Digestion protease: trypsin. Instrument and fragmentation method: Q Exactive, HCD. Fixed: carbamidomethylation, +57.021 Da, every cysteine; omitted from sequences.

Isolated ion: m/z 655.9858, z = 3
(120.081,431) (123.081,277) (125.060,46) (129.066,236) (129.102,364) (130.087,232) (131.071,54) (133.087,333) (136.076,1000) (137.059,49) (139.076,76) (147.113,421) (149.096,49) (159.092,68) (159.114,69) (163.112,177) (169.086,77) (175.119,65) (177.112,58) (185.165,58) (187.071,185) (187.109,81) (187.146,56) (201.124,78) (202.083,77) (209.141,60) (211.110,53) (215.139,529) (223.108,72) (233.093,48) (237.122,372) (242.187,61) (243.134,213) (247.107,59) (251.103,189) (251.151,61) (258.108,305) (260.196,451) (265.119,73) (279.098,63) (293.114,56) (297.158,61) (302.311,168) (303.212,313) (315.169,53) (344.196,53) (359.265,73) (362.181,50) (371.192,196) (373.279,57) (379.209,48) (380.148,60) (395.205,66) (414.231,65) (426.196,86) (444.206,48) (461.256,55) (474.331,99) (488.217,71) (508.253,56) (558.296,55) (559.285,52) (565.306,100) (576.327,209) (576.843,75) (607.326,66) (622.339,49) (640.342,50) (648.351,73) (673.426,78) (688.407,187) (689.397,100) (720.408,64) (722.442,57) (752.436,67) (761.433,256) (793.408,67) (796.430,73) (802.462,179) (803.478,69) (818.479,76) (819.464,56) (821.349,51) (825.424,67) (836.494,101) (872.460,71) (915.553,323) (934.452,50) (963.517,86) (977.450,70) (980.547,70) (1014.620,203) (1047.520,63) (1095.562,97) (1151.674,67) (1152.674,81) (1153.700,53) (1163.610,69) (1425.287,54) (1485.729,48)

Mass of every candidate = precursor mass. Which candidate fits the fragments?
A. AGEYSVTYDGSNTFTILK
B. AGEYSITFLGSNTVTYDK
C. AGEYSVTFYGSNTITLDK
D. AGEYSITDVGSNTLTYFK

A. Matching b and y ions: 11 for A, 3 for B, 3 for C and 5 for D.

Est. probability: 0.99
Annotation: 120.081 [Imm-F]; 129.066 [b2]; 129.102 [y1-18]; 130.087 [y1-17]; 136.076 [Imm-Y]; 147.113 [y1]; 187.146 [y3^2]; 242.187 [y2-18]; 258.108 [b3]; 260.196 [y2]; 373.279 [y3]; 380.148 [internal-EYS]; 474.331 [y4]; 722.442 [y6]; 818.479 [y7-18]; 819.464 [y7-17]; 836.494 [y7]; 963.517 [y9-17]; 980.547 [y9]; 1095.562 [y10]